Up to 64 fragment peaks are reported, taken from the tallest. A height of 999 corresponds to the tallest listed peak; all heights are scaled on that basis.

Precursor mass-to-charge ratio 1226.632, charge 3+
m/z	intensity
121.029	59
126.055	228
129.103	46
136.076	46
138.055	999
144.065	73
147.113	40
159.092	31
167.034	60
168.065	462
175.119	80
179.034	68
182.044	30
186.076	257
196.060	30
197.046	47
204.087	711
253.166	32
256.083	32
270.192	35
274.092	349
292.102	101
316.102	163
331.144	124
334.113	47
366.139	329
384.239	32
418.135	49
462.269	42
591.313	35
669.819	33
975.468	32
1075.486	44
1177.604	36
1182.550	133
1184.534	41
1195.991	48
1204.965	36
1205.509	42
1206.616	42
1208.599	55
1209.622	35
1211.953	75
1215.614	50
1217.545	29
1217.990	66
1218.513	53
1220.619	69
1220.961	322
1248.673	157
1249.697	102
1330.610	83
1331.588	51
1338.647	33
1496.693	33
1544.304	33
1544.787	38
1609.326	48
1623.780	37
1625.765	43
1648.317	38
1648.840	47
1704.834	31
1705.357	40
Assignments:
175.12 → y1 +R
462.27 → y4 +TVS
591.31 → y5 +E
1248.67 → y21²⁺
1704.83 → y29²⁺
270.19 → b2 +LR
384.24 → b3 +N
1182.55 → b10
1338.65 → b11 +R
669.82 → b11²⁺
1177.60 → b20²⁺
1544.30 → b26²⁺
253.17 → b2-NH3
1220.62 → p-H2O³⁺
1220.96 → p-NH3³⁺
136.08 → Y immonium
159.09 → W immonium
Candidate peptides: {"LRNPNTEQNDRLPWNVGVLHYQTLVEETVSR": "90%"}
Modified residues: none; Calculated monoisotopic mass: 3676.8710 Da; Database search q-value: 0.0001

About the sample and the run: The sample under study is from Dicentrarchus labrax. The sample: material: blood serum. Protein digestion was performed with trypsin. Tandem mass spectra were obtained on Orbitrap Exploris 480.